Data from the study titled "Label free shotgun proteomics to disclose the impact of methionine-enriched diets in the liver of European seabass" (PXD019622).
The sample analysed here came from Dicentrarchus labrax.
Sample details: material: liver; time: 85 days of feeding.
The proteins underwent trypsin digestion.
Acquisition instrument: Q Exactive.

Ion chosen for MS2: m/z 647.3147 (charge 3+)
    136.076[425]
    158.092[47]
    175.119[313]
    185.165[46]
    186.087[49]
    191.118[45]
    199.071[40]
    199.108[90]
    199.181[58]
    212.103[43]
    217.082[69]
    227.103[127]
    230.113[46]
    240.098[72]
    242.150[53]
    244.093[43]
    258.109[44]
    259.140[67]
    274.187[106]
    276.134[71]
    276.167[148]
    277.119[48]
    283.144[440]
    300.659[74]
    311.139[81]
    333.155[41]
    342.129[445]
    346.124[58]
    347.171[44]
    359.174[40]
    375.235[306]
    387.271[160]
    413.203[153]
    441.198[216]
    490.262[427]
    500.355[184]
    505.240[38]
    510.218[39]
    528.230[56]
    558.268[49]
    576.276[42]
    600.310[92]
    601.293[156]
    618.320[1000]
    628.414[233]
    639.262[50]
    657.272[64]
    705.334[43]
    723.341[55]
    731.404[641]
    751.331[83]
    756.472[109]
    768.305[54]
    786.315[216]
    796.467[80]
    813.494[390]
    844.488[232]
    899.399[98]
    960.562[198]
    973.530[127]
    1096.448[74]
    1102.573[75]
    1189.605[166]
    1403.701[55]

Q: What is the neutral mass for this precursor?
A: The calculation (m/z − 1.00728) × 3 returns 1938.922 Da.

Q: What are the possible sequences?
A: FYPEDVSEELIQDVTR
Confidence in the match: high, 99%

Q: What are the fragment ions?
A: 175.119 = y1 +R | 276.167 = y2 +T | 375.235 = y3 +V | 490.262 = y4 +D | 618.320 = y5 +Q | 731.404 = y6 +I | 844.488 = y7 +L | 973.530 = y8 +E | 1102.573 = y9 +E | 1189.605 = y10 +S | 1403.701 = y12 +DV | 311.139 = b2 +FY | 751.331 = b6 | 1096.448 = b9 +SEE | 158.092 = y1-NH3 | 259.140 = y2-NH3 | 600.310 = y5-H2O | 601.293 = y5-NH3 | 300.659 = y5-H2O²⁺ | 283.144 = a2 | 199.071 = int(SE-H2O) | 199.108 = int(PE-CO) | 217.082 = int(SE) | 227.103 = int(PE) | 242.150 = int(IQ) | 244.093 = int(QD) | 342.129 = int(PED) | 346.124 = int(SEE) | 441.198 = int(PEDV) | 528.230 = int(PEDVS) | 657.272 = int(PEDVSE) | 136.076 = Y immonium

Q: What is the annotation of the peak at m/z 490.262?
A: The peak at m/z 490.262 belongs to y4, i.e. the last 4 residues (DVTR), charge 1+.